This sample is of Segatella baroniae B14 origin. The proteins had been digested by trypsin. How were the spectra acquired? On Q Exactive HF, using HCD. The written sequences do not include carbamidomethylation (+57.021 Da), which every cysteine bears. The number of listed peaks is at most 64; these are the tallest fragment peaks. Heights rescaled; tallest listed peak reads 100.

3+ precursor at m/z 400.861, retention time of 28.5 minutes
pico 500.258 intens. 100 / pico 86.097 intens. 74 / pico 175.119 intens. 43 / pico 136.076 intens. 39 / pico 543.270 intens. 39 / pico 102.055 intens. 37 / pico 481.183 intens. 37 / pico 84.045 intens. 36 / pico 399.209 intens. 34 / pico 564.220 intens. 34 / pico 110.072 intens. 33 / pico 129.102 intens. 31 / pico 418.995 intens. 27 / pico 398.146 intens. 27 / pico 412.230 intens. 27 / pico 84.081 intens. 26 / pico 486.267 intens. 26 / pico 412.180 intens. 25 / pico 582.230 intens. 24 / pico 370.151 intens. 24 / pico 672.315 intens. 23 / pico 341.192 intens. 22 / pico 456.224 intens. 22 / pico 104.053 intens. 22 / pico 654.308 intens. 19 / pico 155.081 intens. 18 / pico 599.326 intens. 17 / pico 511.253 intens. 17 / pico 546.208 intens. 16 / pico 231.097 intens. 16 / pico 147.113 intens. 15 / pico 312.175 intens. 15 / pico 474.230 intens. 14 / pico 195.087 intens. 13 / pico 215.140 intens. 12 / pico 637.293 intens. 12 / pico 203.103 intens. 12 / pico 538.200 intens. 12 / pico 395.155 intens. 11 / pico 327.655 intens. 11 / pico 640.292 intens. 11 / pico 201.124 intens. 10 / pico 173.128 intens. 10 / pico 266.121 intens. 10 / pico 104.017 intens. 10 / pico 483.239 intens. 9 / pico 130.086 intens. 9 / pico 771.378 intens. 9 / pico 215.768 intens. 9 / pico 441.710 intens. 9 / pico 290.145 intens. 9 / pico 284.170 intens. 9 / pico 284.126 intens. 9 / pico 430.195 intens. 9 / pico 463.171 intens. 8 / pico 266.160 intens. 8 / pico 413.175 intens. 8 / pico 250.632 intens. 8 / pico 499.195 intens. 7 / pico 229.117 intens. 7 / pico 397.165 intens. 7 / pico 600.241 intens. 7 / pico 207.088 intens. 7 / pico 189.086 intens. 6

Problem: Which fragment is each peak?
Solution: 543.270 (y5), 102.055 (imm E), 84.045 (imm E-H2O), 110.072 (imm H), 129.102 (y1-H2O), 412.230 (y4), 84.081 (imm K-NH3), 412.180 (b4-H2O), 672.315 (y6), 341.192 (y3), 104.053 (imm M), 654.308 (y6-H2O), 511.253 (b5-H2O), 147.113 (y1), 327.655 (y6-H2O^2+), 640.292 (b6-H2O), 130.086 (y1-NH3), 771.378 (y7), 441.710 (y8-H2O^2+), 284.170 (y2), 284.126 (b3-NH3), 430.195 (b4), 266.160 (y2-H2O), 397.165 (internal MAGH)

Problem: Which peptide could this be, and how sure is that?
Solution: QATEVEMAGHK
P(correct): 99%